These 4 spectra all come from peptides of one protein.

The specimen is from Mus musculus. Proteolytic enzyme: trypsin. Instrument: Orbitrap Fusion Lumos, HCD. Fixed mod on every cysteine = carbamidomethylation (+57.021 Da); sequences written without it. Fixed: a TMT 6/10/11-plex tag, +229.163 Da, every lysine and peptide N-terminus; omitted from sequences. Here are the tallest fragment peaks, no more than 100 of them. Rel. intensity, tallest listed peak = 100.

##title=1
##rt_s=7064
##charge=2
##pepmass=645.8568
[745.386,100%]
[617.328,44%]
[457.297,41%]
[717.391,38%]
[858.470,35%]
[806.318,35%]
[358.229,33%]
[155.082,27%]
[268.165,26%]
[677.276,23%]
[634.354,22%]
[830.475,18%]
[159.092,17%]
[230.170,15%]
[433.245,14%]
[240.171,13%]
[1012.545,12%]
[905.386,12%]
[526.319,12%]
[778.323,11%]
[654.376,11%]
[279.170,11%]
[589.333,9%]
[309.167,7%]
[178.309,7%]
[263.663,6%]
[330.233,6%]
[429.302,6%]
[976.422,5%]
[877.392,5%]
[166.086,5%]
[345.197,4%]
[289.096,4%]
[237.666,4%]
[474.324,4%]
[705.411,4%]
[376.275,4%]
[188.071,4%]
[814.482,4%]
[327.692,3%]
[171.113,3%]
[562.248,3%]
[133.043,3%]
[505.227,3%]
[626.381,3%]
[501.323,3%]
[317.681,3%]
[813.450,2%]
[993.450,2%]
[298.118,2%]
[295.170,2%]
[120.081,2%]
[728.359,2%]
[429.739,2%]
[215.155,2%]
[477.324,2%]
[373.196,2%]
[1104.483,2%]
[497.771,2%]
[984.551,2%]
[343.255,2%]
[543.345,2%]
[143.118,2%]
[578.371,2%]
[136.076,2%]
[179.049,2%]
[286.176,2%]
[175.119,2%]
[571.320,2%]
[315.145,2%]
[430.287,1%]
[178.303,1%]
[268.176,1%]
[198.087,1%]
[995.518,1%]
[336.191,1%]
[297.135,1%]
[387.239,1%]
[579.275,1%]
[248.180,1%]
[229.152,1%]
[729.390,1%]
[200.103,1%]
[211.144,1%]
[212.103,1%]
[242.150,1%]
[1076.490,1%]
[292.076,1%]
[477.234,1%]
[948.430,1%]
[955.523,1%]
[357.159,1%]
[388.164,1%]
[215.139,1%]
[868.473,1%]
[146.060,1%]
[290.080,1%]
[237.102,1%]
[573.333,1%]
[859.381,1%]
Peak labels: 166.086 [y(1)]; 279.170 [y(2)]; 336.191 [y(3)]; 433.245 [y(4)]; 358.229 [b(1)]; 457.297 [b(2)]; 617.328 [b(3)]; 745.386 [b(4)]; 858.470 [b(5)]; 955.523 [b(6)]; 1012.545 [b(7)]; 728.359 [b(4)-17]; 995.518 [b(7)-17]; 330.233 [a(1)]; 429.302 [a(2)]; 589.333 [a(3)]; 717.391 [a(4)]; 830.475 [a(5)]; 984.551 [a(7)]; 143.118 [int. GL-28]; 155.082 [int. PG]; 171.113 [int. GL]; 211.144 [int. LP]; 242.150 [int. QL]; 268.165 [int. LPG]; 289.096 [int. CQ]; 388.164 [int. VCQ]; 120.081 [Imm-F]; 133.043 [Imm-C(cam)]; 230.170 [tag ion]
Proposed peptide: QVCQLPGLF (99%)

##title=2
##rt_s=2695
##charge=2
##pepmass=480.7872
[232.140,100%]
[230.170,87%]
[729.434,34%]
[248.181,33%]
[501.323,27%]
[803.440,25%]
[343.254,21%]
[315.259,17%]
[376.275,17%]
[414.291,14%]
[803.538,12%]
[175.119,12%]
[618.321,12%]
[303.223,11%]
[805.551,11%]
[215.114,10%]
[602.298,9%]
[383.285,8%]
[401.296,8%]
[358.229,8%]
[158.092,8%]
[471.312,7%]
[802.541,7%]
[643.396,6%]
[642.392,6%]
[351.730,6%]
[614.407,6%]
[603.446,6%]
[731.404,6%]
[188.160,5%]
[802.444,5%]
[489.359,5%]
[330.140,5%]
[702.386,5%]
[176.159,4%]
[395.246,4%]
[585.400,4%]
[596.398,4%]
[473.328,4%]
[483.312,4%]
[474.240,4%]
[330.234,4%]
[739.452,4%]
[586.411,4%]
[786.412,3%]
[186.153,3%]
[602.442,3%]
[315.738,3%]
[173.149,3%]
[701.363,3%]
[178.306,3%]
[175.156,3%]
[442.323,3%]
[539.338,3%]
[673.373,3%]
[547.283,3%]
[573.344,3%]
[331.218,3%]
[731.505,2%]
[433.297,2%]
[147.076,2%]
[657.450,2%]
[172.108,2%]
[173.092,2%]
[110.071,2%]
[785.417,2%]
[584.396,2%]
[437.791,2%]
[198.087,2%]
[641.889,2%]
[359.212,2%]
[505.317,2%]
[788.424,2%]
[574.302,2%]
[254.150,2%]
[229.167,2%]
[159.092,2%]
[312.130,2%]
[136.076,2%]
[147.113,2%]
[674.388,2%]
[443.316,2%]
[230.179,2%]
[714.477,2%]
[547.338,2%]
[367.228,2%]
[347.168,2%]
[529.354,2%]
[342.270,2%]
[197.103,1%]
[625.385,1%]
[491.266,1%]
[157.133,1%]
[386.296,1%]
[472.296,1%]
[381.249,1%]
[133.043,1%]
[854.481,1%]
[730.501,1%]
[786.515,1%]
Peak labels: 175.119 [y(1)]; 232.140 [y(2)]; 347.168 [y(3)]; 547.283 [y(5)]; 618.321 [y(6)]; 343.254 [b(1)]; 414.291 [b(2)]; 501.323 [b(3)]; 614.407 [b(4)]; 729.434 [b(5)]; 158.092 [y(1)-17]; 215.114 [y(2)-17]; 330.140 [y(3)-17]; 483.312 [b(3)-18]; 596.398 [b(4)-18]; 315.259 [a(1)]; 386.296 [a(2)]; 473.328 [a(3)]; 586.411 [a(4)]; 230.170 [tag ion]
Proposed peptide: IASIDGR (98%)

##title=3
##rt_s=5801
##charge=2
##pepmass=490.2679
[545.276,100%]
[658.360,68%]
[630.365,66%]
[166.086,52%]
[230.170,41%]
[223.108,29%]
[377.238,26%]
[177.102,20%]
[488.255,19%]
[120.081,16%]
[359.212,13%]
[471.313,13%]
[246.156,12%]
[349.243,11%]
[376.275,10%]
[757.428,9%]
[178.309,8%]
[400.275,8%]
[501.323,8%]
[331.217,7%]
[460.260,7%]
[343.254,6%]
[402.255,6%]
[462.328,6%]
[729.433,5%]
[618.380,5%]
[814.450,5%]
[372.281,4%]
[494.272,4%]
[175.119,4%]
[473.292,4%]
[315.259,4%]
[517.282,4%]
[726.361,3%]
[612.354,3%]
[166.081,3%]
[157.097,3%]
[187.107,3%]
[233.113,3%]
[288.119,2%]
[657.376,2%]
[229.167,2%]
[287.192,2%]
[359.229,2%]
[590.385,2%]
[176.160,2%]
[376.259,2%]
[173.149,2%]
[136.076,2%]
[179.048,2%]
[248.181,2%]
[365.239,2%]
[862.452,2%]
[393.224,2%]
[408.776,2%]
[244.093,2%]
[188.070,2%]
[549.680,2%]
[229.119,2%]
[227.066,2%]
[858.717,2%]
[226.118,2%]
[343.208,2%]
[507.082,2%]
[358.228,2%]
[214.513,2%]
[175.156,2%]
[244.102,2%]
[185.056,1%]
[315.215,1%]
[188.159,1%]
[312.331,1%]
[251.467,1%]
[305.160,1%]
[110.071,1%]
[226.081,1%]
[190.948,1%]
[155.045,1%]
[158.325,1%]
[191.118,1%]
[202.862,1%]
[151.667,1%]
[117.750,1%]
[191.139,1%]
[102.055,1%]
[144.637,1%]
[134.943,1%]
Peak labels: 166.086 [y(1)]; 223.108 [y(2)]; 359.212 [b(1)]; 488.255 [b(2)]; 545.276 [b(3)]; 658.360 [b(4)]; 757.428 [b(5)]; 814.450 [b(6)]; 331.217 [a(1)]; 460.260 [a(2)]; 517.282 [a(3)]; 630.365 [a(4)]; 729.433 [a(5)]; 157.097 [int. VG]; 102.055 [Imm-E]; 120.081 [Imm-F]; 230.170 [tag ion]
Proposed peptide: EEGIVGF (95%)

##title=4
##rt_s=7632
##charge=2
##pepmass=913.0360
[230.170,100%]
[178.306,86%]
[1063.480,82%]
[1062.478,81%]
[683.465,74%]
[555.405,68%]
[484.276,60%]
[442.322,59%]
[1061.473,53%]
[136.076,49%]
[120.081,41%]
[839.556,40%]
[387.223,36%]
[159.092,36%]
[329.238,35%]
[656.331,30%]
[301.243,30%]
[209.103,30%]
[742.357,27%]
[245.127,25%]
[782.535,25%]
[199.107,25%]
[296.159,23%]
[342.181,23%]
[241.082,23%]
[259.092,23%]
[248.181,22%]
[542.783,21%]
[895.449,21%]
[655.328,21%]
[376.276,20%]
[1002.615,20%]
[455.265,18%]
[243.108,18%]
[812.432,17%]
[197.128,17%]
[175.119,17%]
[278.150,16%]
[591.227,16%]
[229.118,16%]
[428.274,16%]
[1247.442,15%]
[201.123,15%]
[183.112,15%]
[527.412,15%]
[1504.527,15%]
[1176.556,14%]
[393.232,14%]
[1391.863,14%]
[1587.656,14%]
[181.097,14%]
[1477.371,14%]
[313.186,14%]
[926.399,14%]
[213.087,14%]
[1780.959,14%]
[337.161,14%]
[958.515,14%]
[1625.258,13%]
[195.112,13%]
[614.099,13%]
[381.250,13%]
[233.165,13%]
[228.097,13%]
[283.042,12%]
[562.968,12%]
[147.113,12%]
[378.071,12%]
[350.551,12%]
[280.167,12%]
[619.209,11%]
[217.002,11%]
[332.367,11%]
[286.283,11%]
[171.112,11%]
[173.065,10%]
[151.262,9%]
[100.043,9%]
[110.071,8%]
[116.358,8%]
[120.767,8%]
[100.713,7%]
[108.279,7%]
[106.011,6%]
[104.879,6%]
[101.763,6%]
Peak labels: 387.223 [y(4)]; 484.276 [y(5)]; 329.238 [b(1)]; 442.322 [b(2)]; 555.405 [b(3)]; 683.465 [b(4)]; 782.535 [b(5)]; 839.556 [b(6)]; 1002.615 [b(7)]; 171.112 [y(2)-18]; 301.243 [a(1)]; 527.412 [a(3)]; 278.150 [int. PPT-18]; 296.159 [int. PPT]; 136.076 [Imm-Y]; 230.170 [tag ion]
Proposed peptide: VLIQVGYEPLPPTIG (99%)

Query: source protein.
Mitochondrial carrier homolog 2 (Mtch2, Q791V5).

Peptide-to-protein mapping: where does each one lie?
VLIQVGYEPLPPTIG (26-40), QVCQLPGLF (47-55), IASIDGR (61-67), EEGIVGF (172-178).

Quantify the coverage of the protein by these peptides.
13% of the protein: 38 of 303 residues.